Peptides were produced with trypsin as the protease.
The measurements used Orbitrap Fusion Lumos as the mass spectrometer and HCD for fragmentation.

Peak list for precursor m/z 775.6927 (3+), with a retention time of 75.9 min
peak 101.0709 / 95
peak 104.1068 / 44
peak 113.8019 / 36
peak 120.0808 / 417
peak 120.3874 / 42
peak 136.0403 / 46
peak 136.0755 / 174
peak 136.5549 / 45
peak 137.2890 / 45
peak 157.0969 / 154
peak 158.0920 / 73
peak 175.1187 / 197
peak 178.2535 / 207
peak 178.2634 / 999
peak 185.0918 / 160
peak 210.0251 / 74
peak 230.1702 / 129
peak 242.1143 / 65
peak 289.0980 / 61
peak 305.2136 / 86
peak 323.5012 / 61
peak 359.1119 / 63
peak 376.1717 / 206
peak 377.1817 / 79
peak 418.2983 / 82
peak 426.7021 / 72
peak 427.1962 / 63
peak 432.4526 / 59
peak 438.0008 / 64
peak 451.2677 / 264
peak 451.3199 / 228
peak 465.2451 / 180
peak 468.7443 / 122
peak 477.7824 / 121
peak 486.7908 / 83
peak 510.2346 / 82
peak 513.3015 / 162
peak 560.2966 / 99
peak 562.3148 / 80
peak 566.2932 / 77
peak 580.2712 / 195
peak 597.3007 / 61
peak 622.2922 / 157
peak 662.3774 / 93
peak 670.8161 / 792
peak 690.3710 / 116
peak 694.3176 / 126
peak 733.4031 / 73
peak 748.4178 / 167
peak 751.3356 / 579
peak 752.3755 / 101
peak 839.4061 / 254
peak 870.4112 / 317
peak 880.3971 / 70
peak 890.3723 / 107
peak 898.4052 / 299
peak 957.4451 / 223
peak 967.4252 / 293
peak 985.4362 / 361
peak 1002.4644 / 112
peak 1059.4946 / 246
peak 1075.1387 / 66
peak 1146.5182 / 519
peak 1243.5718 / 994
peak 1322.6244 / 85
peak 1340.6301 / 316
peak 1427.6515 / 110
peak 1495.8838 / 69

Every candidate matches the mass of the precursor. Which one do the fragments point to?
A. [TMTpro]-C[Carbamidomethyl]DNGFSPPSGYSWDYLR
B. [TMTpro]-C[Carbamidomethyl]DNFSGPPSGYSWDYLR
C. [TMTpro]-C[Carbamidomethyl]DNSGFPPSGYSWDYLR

A. Matching b and y ions: 19 for A, 16 for B and 16 for C.

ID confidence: secure
Peak labels:
* 120.0808 = imm F
* 136.0755 = imm Y
* 157.0969 = int SP-CO
* 158.0920 = y1-NH3
* 175.1187 = y1
* 185.0918 = int SP
* 242.1143 = int PSG
* 305.2136 = whole tag
* 451.2677 = y3
* 465.2451 = b1
* 566.2932 = y4
* 580.2712 = b2
* 622.2922 = y10++
* 670.8161 = y11++
* 694.3176 = b3
* 751.3356 = b4
* 752.3755 = y5
* 839.4061 = y6
* 870.4112 = a5
* 880.3971 = b5-H2O
* 898.4052 = b5
* 957.4451 = a6
* 967.4252 = b6-H2O
* 985.4362 = b6
* 1002.4644 = y7
* 1059.4946 = y8
* 1146.5182 = y9
* 1243.5718 = y10
* 1322.6244 = y11-H2O
* 1340.6301 = y11
* 1427.6515 = y12